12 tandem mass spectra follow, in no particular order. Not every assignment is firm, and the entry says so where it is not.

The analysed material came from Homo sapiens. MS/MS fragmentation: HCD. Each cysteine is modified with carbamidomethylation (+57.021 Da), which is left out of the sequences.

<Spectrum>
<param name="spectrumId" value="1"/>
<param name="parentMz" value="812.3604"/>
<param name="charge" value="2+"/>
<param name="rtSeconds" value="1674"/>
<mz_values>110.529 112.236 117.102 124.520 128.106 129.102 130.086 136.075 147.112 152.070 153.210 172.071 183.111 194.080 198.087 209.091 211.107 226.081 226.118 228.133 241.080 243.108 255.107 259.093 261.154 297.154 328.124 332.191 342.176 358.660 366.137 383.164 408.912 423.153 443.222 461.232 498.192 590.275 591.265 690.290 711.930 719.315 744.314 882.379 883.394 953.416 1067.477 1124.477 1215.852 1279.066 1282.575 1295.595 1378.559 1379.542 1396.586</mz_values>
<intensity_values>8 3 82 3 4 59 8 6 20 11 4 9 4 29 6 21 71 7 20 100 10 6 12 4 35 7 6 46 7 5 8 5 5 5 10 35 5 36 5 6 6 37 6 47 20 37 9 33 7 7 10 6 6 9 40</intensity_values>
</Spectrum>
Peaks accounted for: 147.112 -> y1 | 261.154 -> y2 | 332.191 -> y3 | 461.232 -> y4 | 590.275 -> y5 | 719.315 -> y6 | 882.379 -> y7 | 953.416 -> y8 | 1124.477 -> y10 | 1396.586 -> y13 | 228.133 -> b2 | 342.176 -> b3 | 129.102 -> y1-H2O | 130.086 -> y1-NH3 | 443.222 -> y4-H2O | 690.290 -> y13-NH3 2+ | 211.107 -> b2-NH3 | 172.071 -> int. NG | 241.080 -> int. EE-H2O | 243.108 -> int. QN | 259.093 -> int. EE | 136.075 -> imm Y
Likeliest peptide: VQNGTGNAYEEEANK
Confidence: 99%
Modified residues: none
Species: Homo sapiens

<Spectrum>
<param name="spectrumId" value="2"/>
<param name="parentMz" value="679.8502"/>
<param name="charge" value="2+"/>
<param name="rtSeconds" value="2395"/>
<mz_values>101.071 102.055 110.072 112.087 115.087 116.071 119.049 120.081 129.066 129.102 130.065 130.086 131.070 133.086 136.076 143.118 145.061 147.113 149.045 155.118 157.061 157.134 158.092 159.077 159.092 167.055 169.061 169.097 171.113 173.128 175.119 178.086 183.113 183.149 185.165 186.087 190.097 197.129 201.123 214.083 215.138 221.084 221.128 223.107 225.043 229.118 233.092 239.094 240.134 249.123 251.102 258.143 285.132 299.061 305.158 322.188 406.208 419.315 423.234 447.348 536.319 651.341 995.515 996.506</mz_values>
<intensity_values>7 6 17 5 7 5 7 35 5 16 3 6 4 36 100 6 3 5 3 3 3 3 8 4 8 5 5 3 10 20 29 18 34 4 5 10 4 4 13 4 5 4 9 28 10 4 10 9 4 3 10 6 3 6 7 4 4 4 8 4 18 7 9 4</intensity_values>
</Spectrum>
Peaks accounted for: 175.119 -> y1 | 322.188 -> y2 | 423.234 -> y3 | 536.319 -> y4 | 651.341 -> y5 | 995.515 -> y9 | 251.102 -> b2 | 158.092 -> y1-NH3 | 305.158 -> y2-NH3 | 406.208 -> y3-NH3 | 233.092 -> b2-H2O | 223.107 -> a2 | 143.118 -> int. LG-CO | 145.061 -> int. GS | 171.113 -> int. LG | 173.128 -> int. SL-CO | 183.113 -> int. SL-H2O | 197.129 -> int. IT-H2O | 201.123 -> int. SL | 215.138 -> int. IT | 221.128 -> int. TF-CO | 229.118 -> int. LD | 240.134 -> int. SLG-H2O | 249.123 -> int. TF | 258.143 -> int. SLG | 112.087 -> imm R-NH3 | 120.081 -> imm F | 136.076 -> imm Y
Likeliest peptide: YSLGSSLDITFR
Confidence: 99%
Modified residues: none
Species: Homo sapiens

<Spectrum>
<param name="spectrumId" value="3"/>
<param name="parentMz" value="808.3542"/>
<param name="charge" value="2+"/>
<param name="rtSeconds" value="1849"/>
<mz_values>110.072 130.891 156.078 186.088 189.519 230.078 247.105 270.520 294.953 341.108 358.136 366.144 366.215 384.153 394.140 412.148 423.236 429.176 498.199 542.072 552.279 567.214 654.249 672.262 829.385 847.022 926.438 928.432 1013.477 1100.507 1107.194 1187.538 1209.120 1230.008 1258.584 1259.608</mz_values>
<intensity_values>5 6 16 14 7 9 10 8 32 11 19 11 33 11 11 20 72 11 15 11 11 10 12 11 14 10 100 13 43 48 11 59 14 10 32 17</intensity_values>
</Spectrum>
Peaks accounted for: 156.078 -> y1 | 366.215 -> y3 | 423.236 -> y4 | 552.279 -> y5 | 829.385 -> y7 | 926.438 -> y8 | 1013.477 -> y9 | 1100.507 -> y10 | 1187.538 -> y11 | 1258.584 -> y12 | 230.078 -> b3 | 358.136 -> b4 | 429.176 -> b5 | 341.108 -> b4-NH3 | 412.148 -> b5-NH3 | 498.199 -> b6-H2O | 672.262 -> b8-H2O | 186.088 -> int. GQ | 110.072 -> imm H
Likeliest peptide: N(+0.98)GGQASSSPNYEGPLH
Confidence: 98%
Modified residues: deamidation on N1
Species: Homo sapiens

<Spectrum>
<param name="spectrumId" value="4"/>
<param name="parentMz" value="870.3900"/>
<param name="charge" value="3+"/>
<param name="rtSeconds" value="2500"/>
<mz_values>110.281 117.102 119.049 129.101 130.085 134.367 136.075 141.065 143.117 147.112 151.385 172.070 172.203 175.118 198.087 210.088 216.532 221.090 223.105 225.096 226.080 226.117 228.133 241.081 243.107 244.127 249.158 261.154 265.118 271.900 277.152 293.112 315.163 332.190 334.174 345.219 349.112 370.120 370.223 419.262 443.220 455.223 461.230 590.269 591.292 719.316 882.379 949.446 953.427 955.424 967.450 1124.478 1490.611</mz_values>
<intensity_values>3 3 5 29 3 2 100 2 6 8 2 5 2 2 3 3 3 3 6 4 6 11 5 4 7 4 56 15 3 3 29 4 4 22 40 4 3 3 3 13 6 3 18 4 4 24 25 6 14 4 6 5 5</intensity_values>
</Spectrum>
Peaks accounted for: 147.112 -> y1 | 261.154 -> y2 | 332.190 -> y3 | 461.230 -> y4 | 590.269 -> y5 | 719.316 -> y6 | 882.379 -> y7 | 1124.478 -> y10 | 277.152 -> b2 | 334.174 -> b3 | 129.101 -> y1-H2O | 130.085 -> y1-NH3 | 244.127 -> y2-NH3 | 315.163 -> y3-NH3 | 443.220 -> y4-H2O | 967.450 -> b10-H2O | 249.158 -> a2 | 172.070 -> int. GN | 221.090 -> int. YG | 228.133 -> int. VQ | 243.107 -> int. GNA | 265.118 -> int. YE-CO | 293.112 -> int. YE | 136.075 -> imm Y
Likeliest peptide: LYGLGSGSSYVQN(+0.98)GTGNAYEEEANK
Confidence: 70%
Other candidates: LYGLGSGSSYVQ(+0.98)NGTGNAYEEEANK (prob. 10%); LYGLGSGSSYVQNGTGNAYEEEANK with an M+1 precursor (prob. 10%)
Species: Homo sapiens

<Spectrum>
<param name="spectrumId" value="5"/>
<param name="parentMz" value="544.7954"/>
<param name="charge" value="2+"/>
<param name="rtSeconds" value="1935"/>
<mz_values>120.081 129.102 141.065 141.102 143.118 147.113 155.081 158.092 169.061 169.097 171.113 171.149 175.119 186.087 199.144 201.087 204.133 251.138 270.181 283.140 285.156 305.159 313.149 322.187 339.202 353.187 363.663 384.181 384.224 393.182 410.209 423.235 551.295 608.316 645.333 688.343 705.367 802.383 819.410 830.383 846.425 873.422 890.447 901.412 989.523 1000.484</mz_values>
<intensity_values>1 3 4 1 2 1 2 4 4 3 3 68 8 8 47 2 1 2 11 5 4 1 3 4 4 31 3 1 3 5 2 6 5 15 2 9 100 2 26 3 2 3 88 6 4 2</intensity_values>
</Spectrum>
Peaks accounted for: 175.119 -> y1 | 322.187 -> y2 | 423.235 -> y3 | 551.295 -> y4 | 608.316 -> y5 | 705.367 -> y6 | 353.187 -> y6 2+ | 819.410 -> y7 | 410.209 -> y7 2+ | 890.447 -> y8 | 989.523 -> y9 | 199.144 -> b2 | 270.181 -> b3 | 384.224 -> b4 | 158.092 -> y1-NH3 | 305.159 -> y2-NH3 | 688.343 -> y6-NH3 | 802.383 -> y7-NH3 | 873.422 -> y8-NH3 | 171.149 -> a2 | 143.118 -> int. VA-CO | 155.081 -> int. PG | 171.113 -> int. VA | 186.087 -> int. AN | 283.140 -> int. ANP | 285.156 -> int. VAN | 120.081 -> imm F
Likeliest peptide: VVANPGQTFR
Confidence: 99%
Modified residues: none
Species: Homo sapiens

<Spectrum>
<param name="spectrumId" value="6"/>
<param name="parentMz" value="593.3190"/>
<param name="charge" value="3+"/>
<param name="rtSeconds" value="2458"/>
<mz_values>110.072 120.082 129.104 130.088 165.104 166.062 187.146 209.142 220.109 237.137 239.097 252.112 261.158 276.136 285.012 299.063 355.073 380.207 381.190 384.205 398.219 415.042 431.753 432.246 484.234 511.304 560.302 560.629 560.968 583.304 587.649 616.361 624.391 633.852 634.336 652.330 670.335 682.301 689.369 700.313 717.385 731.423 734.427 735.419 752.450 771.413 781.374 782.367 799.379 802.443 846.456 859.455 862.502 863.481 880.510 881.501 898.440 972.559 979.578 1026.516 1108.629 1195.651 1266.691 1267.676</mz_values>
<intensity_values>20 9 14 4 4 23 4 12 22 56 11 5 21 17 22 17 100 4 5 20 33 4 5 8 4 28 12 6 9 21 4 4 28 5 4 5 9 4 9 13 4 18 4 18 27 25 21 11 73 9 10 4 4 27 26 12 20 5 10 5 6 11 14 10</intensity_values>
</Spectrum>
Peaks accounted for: 261.158 -> y2 | 398.219 -> y3 | 511.304 -> y4 | 624.391 -> y5 | 752.450 -> y6 | 880.510 -> y7 | 979.578 -> y8 | 1108.629 -> y9 | 1195.651 -> y10 | 1266.691 -> y11 | 633.852 -> y11 2+ | 771.413 -> y13 2+ | 560.302 -> y14 3+ | 237.137 -> b2 | 384.205 -> b3 | 583.304 -> b5 | 670.335 -> b6 | 799.379 -> b7 | 898.440 -> b8 | 1026.516 -> b9 | 634.336 -> b11 2+ | 129.104 -> y1-H2O | 130.088 -> y1-NH3 | 380.207 -> y3-H2O | 381.190 -> y3-NH3 | 735.419 -> y6-NH3 | 863.481 -> y7-NH3 | 432.246 -> y7-NH3 2+ | 689.369 -> y12-NH3 2+ | 652.330 -> b6-H2O | 781.374 -> b7-H2O | 209.142 -> a2 | 587.649 -> parent-NH3 3+ | 252.112 -> int. HN | 276.136 -> int. FQ | 484.234 -> int. HFQA | 110.072 -> imm H | 120.082 -> imm F
Likeliest peptide: VHFQASEVQQLLHNK
Confidence: 99%
Modified residues: none
Species: Homo sapiens

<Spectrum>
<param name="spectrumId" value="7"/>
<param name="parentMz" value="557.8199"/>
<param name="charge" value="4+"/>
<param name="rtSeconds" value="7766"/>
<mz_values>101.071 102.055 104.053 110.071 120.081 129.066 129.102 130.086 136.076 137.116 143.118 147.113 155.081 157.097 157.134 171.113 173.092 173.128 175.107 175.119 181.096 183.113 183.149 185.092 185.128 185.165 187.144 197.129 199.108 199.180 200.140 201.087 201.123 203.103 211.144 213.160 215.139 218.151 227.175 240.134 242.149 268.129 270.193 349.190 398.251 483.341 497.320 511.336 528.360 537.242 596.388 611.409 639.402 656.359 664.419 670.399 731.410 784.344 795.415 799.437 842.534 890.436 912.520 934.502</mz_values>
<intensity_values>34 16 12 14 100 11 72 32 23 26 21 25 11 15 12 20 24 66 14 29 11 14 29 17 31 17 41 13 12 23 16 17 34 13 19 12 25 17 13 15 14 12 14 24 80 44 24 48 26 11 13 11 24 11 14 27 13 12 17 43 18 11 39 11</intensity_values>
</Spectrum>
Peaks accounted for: 147.113 -> y1 | 218.151 -> y2 | 349.190 -> y3 | 934.502 -> y8 | 270.193 -> b2 | 398.251 -> b3 | 511.336 -> b4 | 129.102 -> y1-H2O | 130.086 -> y1-NH3 | 200.140 -> y2-H2O | 201.123 -> y2-NH3 | 483.341 -> a4 | 656.359 -> int. PTSIEK | 101.071 -> imm Q | 102.055 -> imm E | 104.053 -> imm M | 120.081 -> imm F
Likeliest peptide: RIQLQPTSIEKEVFPIMAK
Confidence: 90%
Modified residues: none
Species: Homo sapiens

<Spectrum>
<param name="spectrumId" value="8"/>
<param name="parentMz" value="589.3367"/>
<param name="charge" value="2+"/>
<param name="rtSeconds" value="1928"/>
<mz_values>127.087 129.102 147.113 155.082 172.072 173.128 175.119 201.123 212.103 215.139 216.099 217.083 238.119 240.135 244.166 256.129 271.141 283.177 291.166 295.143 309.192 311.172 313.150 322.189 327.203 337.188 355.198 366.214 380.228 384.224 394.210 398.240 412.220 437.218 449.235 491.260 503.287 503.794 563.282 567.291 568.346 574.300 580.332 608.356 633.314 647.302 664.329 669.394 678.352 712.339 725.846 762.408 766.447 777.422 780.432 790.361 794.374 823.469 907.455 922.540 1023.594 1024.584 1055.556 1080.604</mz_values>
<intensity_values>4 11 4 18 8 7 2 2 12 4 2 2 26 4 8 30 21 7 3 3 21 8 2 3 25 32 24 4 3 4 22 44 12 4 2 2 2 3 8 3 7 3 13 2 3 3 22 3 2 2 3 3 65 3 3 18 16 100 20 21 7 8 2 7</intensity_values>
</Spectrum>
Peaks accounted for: 147.113 -> y1 | 244.166 -> y2 | 398.240 -> y4 | 568.346 -> y6 | 669.394 -> y7 | 766.447 -> y8 | 823.469 -> y9 | 922.540 -> y10 | 1023.594 -> y11 | 1080.604 -> y12 | 155.082 -> b2 | 256.129 -> b3 | 355.198 -> b4 | 412.220 -> b5 | 780.432 -> b9 | 129.102 -> y1-H2O | 283.177 -> y3-H2O | 380.228 -> y4-H2O | 503.287 -> y11-H2O 2+ | 238.119 -> b3-H2O | 337.188 -> b4-H2O | 394.210 -> b5-H2O | 491.260 -> b6-H2O | 127.087 -> a2 | 327.203 -> a4 | 384.224 -> a5 | 580.332 -> parent-H2O 2+ | 173.128 -> int. TV-CO | 201.123 -> int. TV | 313.150 -> int. GPTG
Likeliest peptide: PGTVGPTGLPGPK
Confidence: 90%
Modified residues: none
Species: Homo sapiens

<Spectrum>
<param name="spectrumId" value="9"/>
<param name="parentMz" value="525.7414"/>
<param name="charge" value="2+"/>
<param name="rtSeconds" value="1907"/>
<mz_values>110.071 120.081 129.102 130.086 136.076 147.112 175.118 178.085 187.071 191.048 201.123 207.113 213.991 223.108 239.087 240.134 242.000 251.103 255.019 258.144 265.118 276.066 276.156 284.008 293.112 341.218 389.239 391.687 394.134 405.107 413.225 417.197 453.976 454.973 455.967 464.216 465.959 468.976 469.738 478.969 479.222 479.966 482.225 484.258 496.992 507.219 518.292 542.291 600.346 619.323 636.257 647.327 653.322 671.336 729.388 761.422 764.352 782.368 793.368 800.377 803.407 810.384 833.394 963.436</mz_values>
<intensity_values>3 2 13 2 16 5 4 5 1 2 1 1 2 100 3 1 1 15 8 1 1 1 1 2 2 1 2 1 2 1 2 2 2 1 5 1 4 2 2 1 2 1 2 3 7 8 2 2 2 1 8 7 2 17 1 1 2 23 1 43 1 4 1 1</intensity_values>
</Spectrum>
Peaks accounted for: 147.112 -> y1 | 129.102 -> y1-H2O | 130.086 -> y1-NH3 | 110.071 -> imm H
Likeliest peptide: HLEEQ(+0.98)EHK
Confidence: 35%

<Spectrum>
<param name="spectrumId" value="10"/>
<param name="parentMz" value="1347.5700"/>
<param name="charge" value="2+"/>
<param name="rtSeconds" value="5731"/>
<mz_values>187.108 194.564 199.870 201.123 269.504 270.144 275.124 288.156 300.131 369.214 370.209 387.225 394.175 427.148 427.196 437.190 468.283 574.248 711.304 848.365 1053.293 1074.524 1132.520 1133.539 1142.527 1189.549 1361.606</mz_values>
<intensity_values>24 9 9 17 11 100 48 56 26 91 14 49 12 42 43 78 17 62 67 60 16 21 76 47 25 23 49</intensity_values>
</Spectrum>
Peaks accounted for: 300.131 -> y3 | 437.190 -> y4 | 574.248 -> y5 | 711.304 -> y6 | 848.365 -> y7 | 1074.524 -> y9 | 1189.549 -> y10 | 1361.606 -> y12 | 187.108 -> b2 | 288.156 -> b3 | 387.225 -> b4 | 270.144 -> b3-H2O | 369.214 -> b4-H2O | 468.283 -> b5-H2O | 201.123 -> int. VT | 275.124 -> int. HH
Likeliest peptide: SVTVVEDDEDEDGDDLLHHHHGSH
Confidence: 90%
Modified residues: none
Species: Homo sapiens

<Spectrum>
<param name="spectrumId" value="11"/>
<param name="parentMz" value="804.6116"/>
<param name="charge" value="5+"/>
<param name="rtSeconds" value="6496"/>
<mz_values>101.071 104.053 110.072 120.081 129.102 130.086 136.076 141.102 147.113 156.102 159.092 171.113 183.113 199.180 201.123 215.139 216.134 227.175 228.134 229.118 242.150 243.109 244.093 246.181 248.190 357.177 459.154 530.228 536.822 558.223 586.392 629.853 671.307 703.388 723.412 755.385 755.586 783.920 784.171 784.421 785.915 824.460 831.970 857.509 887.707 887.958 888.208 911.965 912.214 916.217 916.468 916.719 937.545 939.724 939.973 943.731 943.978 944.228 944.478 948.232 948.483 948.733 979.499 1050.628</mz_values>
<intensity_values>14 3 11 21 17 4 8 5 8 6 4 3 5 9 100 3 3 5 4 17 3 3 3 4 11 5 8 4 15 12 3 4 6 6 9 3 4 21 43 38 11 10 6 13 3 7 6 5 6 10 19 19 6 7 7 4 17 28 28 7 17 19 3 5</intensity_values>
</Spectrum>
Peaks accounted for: 147.113 -> y1 | 246.181 -> y2 | 586.392 -> y6 | 857.509 -> y9 | 536.822 -> y11 2+ | 629.853 -> y13 2+ | 703.388 -> y14 2+ | 242.150 -> b2 | 129.102 -> y1-H2O | 130.086 -> y1-NH3 | 101.071 -> imm Q | 110.072 -> imm H | 120.081 -> imm F
Likeliest peptide: IQNTQCLLNVEHLSAGCPHVTLQFADSKGDVGLGLVK
Confidence: 60%

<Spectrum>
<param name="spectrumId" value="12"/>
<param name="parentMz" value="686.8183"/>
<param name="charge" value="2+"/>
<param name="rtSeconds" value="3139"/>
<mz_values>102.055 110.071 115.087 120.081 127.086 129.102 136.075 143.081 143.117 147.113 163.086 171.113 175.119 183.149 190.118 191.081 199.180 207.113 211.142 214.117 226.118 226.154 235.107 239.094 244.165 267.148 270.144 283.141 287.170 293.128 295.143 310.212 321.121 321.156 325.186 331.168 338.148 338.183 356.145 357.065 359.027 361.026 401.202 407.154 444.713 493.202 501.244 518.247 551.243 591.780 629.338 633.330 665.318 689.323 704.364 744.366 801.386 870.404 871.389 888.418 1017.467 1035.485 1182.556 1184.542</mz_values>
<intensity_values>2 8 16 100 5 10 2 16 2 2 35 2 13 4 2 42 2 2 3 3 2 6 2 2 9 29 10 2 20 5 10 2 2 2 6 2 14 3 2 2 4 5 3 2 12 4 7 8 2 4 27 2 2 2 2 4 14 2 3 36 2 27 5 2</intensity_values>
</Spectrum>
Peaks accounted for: 175.119 -> y1 | 338.183 -> y2 | 501.244 -> y3 | 629.338 -> y4 | 744.366 -> y5 | 801.386 -> y6 | 888.418 -> y7 | 444.713 -> y7 2+ | 1035.485 -> y8 | 518.247 -> y8 2+ | 1182.556 -> y9 | 591.780 -> y9 2+ | 191.081 -> b1 | 338.148 -> b2 | 321.156 -> y2-NH3 | 870.404 -> y7-H2O | 871.389 -> y7-NH3 | 163.086 -> a1 | 207.113 -> int. FS-CO | 235.107 -> int. FS | 267.148 -> int. FF-CO | 295.143 -> int. FF | 407.154 -> int. FSGD | 120.081 -> imm F | 136.075 -> imm Y
Likeliest peptide: (+43.01)-FFFSGDKYYR
Confidence: 99%
Modified residues: carbamylation on the N-terminus
Species: Homo sapiens